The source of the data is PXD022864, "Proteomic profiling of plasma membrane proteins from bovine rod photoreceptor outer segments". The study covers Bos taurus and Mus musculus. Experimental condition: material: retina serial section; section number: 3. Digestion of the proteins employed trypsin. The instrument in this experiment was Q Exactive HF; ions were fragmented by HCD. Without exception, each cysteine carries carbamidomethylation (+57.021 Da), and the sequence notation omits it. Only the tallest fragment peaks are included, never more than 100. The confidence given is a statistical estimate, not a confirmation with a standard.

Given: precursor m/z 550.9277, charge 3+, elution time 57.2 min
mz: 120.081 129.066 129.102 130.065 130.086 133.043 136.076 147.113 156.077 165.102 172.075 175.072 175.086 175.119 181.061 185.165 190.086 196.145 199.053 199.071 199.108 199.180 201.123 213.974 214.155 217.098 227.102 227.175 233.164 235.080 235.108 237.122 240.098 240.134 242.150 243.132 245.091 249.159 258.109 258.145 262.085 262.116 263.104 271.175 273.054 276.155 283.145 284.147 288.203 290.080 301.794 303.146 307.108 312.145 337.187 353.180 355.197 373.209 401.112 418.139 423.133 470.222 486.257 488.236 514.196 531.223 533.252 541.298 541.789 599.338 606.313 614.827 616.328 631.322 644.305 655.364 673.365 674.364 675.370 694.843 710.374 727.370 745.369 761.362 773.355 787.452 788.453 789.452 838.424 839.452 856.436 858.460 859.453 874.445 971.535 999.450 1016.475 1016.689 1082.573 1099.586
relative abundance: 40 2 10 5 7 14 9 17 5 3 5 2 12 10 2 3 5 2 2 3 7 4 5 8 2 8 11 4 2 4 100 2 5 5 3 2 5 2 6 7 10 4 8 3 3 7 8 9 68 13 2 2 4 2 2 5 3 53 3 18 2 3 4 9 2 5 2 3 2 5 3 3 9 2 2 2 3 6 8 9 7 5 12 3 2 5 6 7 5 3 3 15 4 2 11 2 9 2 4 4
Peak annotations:
147.113	y1
276.155	y2
373.209	y3
488.236	y4
616.328	y5
745.369	y6
858.460	y7
971.535	y8
1099.586	y9
614.827	y10^2+
694.843	y11^2+
263.104	b2
423.133	b3
129.102	y1-H2O
130.086	y1-NH3
258.145	y2-H2O
355.197	y3-H2O
470.222	y4-H2O
727.370	y6-H2O
1082.573	y9-NH3
541.298	y9-H2O^2+
541.789	y9-NH3^2+
606.313	y10-NH3^2+
245.091	b2-H2O
235.108	a2
199.108	int PE-CO
199.180	int LL-CO
214.155	int QL-CO
227.102	int PE
227.175	int LL
240.098	int EQ-H2O
242.150	int QL
243.132	int LE
258.109	int EQ
262.085	int CE-CO
290.080	int CE
418.139	int CEQ
486.257	int LEKD
531.223	int CEQL
120.081	immonium F
133.043	immonium C(cam)
ID: DFCEQLLEKDPEK
Probability: 0.99
Alternative assignments: none close
Molecular formula: C71H111N17O26S; Precursor mass error: +0.4 ppm; Bonds covered: 11 of 12; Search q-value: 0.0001; Organism: Mus musculus; Order taken from the database: D1-F2